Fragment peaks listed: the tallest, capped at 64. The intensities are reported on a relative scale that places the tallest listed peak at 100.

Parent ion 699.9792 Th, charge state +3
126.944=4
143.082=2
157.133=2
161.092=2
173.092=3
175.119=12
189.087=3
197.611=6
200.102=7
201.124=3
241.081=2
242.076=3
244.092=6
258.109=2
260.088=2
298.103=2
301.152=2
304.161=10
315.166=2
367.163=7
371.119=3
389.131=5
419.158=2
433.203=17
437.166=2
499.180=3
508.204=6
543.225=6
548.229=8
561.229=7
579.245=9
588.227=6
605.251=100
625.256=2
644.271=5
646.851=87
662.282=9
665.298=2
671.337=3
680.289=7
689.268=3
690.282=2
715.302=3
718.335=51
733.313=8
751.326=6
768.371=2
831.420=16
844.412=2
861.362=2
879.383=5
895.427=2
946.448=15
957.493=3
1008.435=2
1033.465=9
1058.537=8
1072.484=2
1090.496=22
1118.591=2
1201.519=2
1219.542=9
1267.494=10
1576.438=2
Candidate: TSTM[Oxidation]AATAQEGSDLLGDEER (prob. 99%)
Calculated mass: 2096.9168 Da | Bonds covered: 17 of 19 | From protein: Uncharacterized protein (AWC38_SpisGene11388, A0A2B4S690) | Location: 58-77 | Taxon: Stylophora pistillata | Order not shown by the fragments: T1-S2, T3-M4
Peak labels:
126.944=4 unassigned
143.082=2 int(AA)
157.133=2 unassigned
161.092=2 a2
173.092=3 int(AT)
175.119=12 y1
189.087=3 b2
197.611=6 unassigned
200.102=7 int(AQ)
201.124=3 unassigned
241.081=2 unassigned
242.076=3 int(GSD-18)
244.092=6 unassigned
258.109=2 int(QE)
260.088=2 int(GSD)
298.103=2 unassigned
301.152=2 int(TAQ)
304.161=10 y2
315.166=2 int(AATA)
367.163=7 unassigned
371.119=3 unassigned
389.131=5 int(EGSD)
419.158=2 b4-18
433.203=17 y3
437.166=2 b4
499.180=3 unassigned
508.204=6 b5
543.225=6 unassigned
548.229=8 y4
561.229=7 b6-18
579.245=9 b6
588.227=6 y5-17
605.251=100 y5
625.256=2 unassigned
644.271=5 unassigned
646.851=87 unassigned
662.282=9 b7-18
665.298=2 y12-18^2
671.337=3 unassigned
680.289=7 b7
689.268=3 unassigned
690.282=2 unassigned
715.302=3 unassigned
718.335=51 y6
733.313=8 b8-18
751.326=6 b8
768.371=2 unassigned
831.420=16 y7
844.412=2 unassigned
861.362=2 b9-18
879.383=5 b9
895.427=2 unassigned
946.448=15 y8
957.493=3 unassigned
1008.435=2 b10
1033.465=9 y9
1058.537=8 unassigned
1072.484=2 y10-18
1090.496=22 y10
1118.591=2 unassigned
1201.519=2 y11-18
1219.542=9 y11
1267.494=10 b13
1576.438=2 unassigned

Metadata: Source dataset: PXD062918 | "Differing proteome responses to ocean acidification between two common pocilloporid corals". Sample species: Stylophora pistillata. Peptides were generated by digestion with trypsin. Note that fragmentation was by HCD.